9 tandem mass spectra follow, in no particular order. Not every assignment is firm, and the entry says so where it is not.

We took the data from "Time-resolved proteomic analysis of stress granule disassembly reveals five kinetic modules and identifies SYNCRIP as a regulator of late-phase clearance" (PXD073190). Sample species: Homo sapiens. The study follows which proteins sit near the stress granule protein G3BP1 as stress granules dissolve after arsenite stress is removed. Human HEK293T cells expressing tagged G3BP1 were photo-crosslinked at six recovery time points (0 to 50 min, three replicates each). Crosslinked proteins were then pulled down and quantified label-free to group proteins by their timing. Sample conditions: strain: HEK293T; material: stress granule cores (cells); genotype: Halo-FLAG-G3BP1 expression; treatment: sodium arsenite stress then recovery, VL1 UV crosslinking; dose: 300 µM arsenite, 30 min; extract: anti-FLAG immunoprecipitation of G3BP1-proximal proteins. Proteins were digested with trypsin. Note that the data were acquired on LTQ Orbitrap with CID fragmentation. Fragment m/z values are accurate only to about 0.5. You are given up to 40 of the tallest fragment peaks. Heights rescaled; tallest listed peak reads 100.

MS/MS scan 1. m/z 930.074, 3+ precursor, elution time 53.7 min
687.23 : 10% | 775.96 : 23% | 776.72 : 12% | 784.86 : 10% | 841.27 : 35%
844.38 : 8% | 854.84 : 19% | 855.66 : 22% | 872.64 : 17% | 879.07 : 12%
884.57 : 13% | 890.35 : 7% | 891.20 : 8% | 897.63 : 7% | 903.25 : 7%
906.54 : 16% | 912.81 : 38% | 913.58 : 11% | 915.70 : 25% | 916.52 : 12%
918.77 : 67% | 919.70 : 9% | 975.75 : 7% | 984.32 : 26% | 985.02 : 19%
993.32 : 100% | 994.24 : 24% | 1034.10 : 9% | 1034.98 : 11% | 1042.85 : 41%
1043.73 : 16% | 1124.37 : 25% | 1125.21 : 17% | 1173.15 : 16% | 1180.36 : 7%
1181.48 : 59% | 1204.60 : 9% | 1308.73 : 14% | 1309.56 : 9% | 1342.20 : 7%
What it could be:
* WQGGERSMSGHSGPGHMM[+15.9949]NR[+28.0313]GGMSGR | 0.20
* WQGGER[+28.0313]SMSGHSGPGHMM[+15.9949]NRGGMSGR | 0.10
The peaks do not settle the modification site.
Peak identities for the leading candidate:
844.38: y8-H2O
890.35: b17++
1180.36: y22++

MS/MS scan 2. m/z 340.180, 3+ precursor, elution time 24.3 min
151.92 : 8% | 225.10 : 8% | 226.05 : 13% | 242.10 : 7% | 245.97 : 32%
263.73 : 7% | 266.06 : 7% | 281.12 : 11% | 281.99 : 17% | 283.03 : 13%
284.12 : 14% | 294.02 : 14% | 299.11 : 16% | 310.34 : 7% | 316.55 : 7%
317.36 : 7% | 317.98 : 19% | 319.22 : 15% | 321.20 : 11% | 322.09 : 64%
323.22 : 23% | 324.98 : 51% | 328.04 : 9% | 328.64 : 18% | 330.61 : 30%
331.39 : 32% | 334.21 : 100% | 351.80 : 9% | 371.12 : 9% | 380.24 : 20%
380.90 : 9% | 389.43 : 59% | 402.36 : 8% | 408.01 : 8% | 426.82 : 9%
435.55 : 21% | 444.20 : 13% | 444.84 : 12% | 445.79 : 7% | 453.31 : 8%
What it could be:
* LQGEIAHVK plus an aluminium ion in place of three protons (+23.958 Da), site not determined | 0.90
Protein match: Keratin, type II cytoskeletal 2 epidermal (KRT2, P35908)
Peak identities:
334.21: precursor-H2O+++
389.43: y7++
245.97: y2
299.11: b3
284.12: y5++
281.12: b3-H2O
225.10: b2-NH3
453.31: y8++
242.10: b2

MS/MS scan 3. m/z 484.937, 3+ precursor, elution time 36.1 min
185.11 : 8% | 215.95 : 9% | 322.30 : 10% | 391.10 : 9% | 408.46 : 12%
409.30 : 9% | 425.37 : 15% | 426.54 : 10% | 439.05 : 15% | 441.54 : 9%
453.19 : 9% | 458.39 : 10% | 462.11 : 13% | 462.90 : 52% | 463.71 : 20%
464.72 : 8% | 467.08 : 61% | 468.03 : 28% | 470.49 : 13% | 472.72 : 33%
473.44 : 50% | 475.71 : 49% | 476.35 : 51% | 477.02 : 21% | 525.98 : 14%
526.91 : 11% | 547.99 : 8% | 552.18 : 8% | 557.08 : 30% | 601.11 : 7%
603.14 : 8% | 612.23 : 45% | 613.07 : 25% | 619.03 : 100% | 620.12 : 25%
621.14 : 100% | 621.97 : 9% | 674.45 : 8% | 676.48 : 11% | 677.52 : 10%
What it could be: unassigned

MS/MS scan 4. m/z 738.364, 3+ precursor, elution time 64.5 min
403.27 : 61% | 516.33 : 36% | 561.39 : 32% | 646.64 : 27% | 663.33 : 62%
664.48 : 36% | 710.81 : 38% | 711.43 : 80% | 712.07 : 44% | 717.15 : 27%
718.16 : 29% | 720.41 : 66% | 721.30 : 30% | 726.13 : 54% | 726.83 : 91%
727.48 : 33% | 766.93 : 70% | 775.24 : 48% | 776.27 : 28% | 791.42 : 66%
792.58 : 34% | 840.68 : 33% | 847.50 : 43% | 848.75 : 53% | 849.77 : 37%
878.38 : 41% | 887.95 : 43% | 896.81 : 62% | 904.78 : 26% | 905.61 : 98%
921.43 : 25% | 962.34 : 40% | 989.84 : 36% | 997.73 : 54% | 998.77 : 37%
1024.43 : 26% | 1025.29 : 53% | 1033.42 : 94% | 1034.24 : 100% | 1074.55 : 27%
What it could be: no peptide assigned

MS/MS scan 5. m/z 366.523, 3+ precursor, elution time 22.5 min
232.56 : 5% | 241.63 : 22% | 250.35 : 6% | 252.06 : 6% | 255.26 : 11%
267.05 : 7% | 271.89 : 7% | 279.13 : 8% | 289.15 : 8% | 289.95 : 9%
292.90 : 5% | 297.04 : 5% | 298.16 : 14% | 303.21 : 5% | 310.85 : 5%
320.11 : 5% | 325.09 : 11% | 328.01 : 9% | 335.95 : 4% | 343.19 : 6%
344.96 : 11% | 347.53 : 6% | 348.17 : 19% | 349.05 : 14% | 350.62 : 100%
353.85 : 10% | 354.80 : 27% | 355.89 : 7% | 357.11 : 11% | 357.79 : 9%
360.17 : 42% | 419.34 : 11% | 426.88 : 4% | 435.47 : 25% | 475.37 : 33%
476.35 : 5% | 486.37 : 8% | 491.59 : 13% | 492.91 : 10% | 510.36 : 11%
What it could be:
* LRSEIDNVK with an aluminium ion in place of three protons (+23.958 Da); the site is not settled | 0.90
Protein match: Keratin, type II cytoskeletal 1 (KRT1, P04264)
Peak identities:
360.17: y3
475.37: y4
510.36: b4
357.11: b3
492.91: y8++

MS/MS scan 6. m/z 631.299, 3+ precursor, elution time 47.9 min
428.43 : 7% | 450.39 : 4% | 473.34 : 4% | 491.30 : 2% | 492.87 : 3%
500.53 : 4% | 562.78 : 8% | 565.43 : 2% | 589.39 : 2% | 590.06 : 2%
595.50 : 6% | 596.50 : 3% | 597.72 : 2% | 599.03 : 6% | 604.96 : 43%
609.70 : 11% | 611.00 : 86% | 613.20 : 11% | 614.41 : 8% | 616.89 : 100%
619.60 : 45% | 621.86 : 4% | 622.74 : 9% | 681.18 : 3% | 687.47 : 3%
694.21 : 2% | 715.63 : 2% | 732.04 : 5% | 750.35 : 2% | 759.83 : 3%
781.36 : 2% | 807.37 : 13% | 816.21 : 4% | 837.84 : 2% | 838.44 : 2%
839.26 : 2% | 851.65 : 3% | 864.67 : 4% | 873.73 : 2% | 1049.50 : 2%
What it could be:
* TLNDM[+15.9949]RQEYEQLIAK, carrying an aluminium ion in place of three protons (+23.958 Da) at an undetermined site | 0.30
Peak identities:
781.36: b12++
837.84: b13++

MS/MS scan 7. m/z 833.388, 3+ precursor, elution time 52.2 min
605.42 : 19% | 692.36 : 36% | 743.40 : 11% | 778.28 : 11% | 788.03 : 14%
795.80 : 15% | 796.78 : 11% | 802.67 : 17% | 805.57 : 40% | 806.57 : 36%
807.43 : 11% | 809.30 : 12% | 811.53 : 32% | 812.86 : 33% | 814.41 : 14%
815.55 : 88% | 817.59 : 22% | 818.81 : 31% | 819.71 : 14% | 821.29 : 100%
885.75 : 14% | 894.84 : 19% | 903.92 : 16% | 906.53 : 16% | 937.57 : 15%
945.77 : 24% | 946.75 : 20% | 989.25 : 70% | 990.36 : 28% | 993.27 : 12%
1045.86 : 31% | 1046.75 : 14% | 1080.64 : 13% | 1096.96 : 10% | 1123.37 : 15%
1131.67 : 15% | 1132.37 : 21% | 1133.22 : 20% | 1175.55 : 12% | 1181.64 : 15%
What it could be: not identified

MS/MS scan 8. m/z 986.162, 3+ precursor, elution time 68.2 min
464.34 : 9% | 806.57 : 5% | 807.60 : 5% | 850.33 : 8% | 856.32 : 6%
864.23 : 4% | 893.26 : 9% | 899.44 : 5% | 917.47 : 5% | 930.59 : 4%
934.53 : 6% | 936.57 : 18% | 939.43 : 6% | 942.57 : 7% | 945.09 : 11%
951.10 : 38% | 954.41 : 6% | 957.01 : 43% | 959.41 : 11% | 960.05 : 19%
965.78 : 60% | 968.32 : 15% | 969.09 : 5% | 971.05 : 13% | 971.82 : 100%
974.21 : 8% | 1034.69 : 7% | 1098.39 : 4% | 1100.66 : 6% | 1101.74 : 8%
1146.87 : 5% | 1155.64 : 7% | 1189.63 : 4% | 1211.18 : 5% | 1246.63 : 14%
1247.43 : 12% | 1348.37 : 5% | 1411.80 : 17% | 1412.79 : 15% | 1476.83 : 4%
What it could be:
* FLEQQNQVLQTKWELLQQVDTSTR plus an aluminium ion in place of three protons (+23.958 Da), site not determined | 0.40
Peak identities:
959.41: a8
464.34: y4
1100.66: b9
934.53: y8
1211.18: y20-H2O++
806.57: y7
917.47: y8-NH3
1189.63: b19++

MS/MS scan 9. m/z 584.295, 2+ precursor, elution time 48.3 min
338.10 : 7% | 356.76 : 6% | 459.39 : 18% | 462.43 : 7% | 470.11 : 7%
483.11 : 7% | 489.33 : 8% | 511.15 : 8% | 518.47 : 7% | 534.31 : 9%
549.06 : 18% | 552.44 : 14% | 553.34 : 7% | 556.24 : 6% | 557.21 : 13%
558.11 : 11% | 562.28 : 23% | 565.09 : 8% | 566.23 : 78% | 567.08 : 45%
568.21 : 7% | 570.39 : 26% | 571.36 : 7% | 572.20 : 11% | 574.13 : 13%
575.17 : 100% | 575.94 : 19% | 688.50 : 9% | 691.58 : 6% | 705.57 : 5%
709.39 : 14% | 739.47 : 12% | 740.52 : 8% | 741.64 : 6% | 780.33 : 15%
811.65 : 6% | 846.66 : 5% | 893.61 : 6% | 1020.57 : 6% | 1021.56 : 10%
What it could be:
* LAELEEALQK with an aluminium ion in place of three protons (+23.958 Da) (unlocalised) | 0.90
Protein match: Keratin, type II cytoskeletal 5 (KRT5, P13647)
Peak identities:
575.17: precursor-H2O++
459.39: y4
780.33: b7
709.39: b6
1021.56: b9
893.61: b8
556.24: b5